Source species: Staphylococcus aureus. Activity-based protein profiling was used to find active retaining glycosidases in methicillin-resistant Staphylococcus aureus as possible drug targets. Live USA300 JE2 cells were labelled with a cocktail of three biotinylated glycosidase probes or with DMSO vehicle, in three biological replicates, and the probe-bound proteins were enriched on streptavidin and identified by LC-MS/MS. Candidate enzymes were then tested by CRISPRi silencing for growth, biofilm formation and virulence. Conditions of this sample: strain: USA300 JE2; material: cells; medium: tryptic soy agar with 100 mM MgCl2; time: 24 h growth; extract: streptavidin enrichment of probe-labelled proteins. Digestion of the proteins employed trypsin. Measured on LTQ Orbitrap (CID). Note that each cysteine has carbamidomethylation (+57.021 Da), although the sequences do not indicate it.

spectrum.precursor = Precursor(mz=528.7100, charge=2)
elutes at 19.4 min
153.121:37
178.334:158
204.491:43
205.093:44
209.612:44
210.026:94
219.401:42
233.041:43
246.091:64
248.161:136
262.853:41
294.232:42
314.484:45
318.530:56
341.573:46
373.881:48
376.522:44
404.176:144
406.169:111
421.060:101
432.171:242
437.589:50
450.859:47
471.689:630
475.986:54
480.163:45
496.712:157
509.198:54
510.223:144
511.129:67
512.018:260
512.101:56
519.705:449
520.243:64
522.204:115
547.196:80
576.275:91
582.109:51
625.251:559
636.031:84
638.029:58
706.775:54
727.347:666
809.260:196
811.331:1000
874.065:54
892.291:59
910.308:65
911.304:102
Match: GGMWDM(ox)DTK
Confidence in the match: 0.99
Elemental formula: C43H65N11O16S2
Calculated mass: 1055.4052 Da
Explained intensity: 58%
Cleavages seen: 6 of 8
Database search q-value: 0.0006
Protein: Formate acetyltransferase (pflB, Q99WZ7)
Observed mass: 1055.405 Da
Explained peaks: 248.161 is y2; 510.223 is y4; 625.251 is y5; 811.331 is y6; 406.169 is y6^2; 471.689 is y7^2; 246.091 is b3; 432.171 is b4; 547.196 is b5; 809.260 is b7; 910.308 is b8; 892.291 is b8-H2O; 404.176 is a4; 496.712 is p-CH4SO^2; 519.705 is p-H2O^2